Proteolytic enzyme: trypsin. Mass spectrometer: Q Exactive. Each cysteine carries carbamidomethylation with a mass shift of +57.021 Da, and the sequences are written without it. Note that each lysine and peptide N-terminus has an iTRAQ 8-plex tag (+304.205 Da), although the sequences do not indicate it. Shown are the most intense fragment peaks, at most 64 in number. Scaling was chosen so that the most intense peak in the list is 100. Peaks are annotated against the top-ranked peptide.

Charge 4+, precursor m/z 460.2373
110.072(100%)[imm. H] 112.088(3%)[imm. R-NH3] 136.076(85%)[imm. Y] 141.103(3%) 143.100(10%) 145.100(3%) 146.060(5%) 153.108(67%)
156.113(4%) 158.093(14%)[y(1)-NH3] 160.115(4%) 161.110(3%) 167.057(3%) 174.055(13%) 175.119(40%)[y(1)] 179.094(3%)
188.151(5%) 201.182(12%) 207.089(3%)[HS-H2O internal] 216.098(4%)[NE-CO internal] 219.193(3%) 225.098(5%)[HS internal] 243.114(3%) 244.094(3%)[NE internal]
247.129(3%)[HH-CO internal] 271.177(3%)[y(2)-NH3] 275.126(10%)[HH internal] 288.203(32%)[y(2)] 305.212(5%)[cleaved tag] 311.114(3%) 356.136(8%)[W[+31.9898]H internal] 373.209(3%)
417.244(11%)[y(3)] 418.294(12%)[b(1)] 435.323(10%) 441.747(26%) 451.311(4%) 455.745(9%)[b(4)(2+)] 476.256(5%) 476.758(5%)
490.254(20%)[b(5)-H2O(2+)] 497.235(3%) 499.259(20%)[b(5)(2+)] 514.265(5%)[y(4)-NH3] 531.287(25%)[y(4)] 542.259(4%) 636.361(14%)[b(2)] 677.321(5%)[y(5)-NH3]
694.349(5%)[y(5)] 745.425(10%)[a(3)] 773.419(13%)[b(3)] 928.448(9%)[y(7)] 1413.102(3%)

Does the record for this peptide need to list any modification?
Yes, this peptide has dioxidation on W2.

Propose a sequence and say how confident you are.
IW[+31.9898]HHSFYNELR [probable]

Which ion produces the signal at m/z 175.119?
The ion y(1) gives the peak at m/z 175.119; it corresponds to the last residue (R), charge 1+.